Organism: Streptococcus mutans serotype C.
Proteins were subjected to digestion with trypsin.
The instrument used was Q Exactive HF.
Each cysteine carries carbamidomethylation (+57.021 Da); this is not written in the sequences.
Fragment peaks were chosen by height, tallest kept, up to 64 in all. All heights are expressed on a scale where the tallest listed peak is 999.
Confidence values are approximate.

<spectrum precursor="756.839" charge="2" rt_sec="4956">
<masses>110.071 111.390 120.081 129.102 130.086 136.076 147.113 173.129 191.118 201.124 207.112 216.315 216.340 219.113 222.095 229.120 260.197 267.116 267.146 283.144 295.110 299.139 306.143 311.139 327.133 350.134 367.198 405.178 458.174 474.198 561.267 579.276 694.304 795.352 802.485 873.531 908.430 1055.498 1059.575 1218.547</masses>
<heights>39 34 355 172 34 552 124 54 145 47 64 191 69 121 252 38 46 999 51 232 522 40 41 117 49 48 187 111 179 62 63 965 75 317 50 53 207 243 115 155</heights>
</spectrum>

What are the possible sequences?
1. MYYFITDPDGYK, almost certain, 99%

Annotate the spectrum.
a2	267.116
y5	579.276
Y immonium	136.076
b2	295.110
F immonium	120.081
y7	795.352
y9	1055.498
int. YF-CO	283.144
y8	908.430
y3	367.198
b3	458.174
y1-H2O	129.102
y1	147.113
int. YF	311.139
y6	694.304
y5-H2O	561.267
int. YY	327.133
int. YY-CO	299.139
y1-NH3	130.086

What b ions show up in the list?
b2 and b3.